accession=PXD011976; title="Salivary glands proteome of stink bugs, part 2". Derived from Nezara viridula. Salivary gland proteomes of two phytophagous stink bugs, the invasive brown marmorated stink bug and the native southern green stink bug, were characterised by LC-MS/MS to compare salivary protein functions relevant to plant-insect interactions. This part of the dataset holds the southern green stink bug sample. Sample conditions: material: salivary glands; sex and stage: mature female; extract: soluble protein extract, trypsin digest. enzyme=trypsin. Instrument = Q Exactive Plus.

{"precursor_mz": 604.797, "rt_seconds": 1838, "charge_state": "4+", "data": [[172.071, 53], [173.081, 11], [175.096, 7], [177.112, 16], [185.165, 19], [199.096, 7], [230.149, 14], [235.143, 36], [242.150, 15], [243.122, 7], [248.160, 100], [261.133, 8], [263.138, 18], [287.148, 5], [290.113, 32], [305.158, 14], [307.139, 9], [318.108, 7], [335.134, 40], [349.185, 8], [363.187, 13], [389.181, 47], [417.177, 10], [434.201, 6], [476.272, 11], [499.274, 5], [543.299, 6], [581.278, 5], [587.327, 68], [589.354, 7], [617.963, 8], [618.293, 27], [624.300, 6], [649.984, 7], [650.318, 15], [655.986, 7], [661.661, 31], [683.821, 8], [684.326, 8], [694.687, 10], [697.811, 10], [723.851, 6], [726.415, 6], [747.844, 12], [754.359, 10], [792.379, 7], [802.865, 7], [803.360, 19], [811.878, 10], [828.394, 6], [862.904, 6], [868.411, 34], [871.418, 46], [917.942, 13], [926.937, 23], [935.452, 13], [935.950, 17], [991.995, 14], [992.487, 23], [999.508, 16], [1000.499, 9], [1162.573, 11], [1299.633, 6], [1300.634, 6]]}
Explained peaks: 248.160 -> y2; 363.187 -> y3; 476.272 -> y4; 589.354 -> y5; 726.415 -> y6; 999.508 -> y9; 1162.573 -> y10; 1299.633 -> y11; 650.318 -> y11 2+; 723.851 -> y12 2+; 792.379 -> y13 2+; 871.418 -> y15 2+; 581.278 -> y15 3+; 935.452 -> y16 2+; 991.995 -> y17 2+; 661.661 -> y17 3+; 694.687 -> y18 3+; 172.071 -> b2; 335.134 -> b3; 434.201 -> b4; 230.149 -> y2-H2O; 862.904 -> y15-NH3 2+; 926.937 -> y16-NH3 2+; 318.108 -> b3-NH3; 417.177 -> b4-NH3; 307.139 -> a3; 235.143 -> int YV-CO; 242.150 -> int LQ; 263.138 -> int YV; 935.950 -> y16 2+ isotope; 992.487 -> y17 2+ isotope; 1300.634 -> y11 isotope
Likeliest peptide: GNYVLQSAHFHYGSEHLIDTK
Probability correct: 99%
Next best: none in contention
PTMs: none | Elemental formula: C109H158N30O33 | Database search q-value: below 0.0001 | From protein: Carbonic anhydrase (NEZAVI_LOCUS622, A0A9P0E6A7) | Taxon: Nezara viridula